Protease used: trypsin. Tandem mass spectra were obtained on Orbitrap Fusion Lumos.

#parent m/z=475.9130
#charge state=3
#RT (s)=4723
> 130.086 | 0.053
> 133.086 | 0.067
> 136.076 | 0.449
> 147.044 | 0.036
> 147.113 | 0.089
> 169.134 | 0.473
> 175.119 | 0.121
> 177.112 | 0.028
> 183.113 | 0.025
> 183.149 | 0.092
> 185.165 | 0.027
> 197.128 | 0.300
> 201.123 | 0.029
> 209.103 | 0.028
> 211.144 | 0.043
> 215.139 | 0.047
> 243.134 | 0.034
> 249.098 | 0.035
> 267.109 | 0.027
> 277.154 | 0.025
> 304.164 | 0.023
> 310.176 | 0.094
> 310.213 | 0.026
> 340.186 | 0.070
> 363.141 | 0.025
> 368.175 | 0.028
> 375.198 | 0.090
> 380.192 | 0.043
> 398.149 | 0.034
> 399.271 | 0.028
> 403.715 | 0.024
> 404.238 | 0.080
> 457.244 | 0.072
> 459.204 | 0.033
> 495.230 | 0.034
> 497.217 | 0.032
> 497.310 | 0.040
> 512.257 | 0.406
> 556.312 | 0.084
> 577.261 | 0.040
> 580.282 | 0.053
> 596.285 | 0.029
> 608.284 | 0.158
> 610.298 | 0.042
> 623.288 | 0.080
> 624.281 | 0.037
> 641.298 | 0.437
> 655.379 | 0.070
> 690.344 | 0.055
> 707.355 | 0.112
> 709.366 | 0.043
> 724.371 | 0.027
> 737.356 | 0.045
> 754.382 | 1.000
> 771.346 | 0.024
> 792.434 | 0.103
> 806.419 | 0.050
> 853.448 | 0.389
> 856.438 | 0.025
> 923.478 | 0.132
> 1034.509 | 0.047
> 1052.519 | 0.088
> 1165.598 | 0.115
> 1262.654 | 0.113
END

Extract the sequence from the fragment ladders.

The precursor has m/z 475.9130 and charge 3+, which gives a neutral mass of 1424.717 Da.

For the y series, read from the C-terminus and start from water plus a proton (19.018):
y1 147.113: +128.095 = K
y2 310.176: +163.063 = Y
y3 457.244: +147.068 = F
y4 556.312: +99.068 = V
y5 655.379: +99.067 = V
y6 792.434: +137.055 = H
y7 923.478: +131.044 = M
y8 1052.519: +129.041 = E
y9 1165.598: +113.079 = L/I
y10 1262.654: +97.056 = P
Difference between MH+ and the last y ion: 163.07 = Y

So the match is YPLEMHVVFYK, and its mass works out to 1424.716 Da. The ladders do not distinguish L from I.

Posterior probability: 0.99
Assignments: 136.076 = imm Y, 608.284 = int(PLEMH), 923.478 = y7, 1165.598 = y9, 1262.654 = y10, 707.355 = int(PLEMHV), 792.434 = y6, 310.176 = y2, 147.113 = y1, 1052.519 = y8, 556.312 = y4, 457.244 = y3, 655.379 = y5, 340.186 = int(PLE), 130.086 = y1-NH3, 1034.509 = y8-H2O, 398.149 = int(EMH), 497.217 = int(EMHV), 368.175 = int(MHV), 771.346 = b6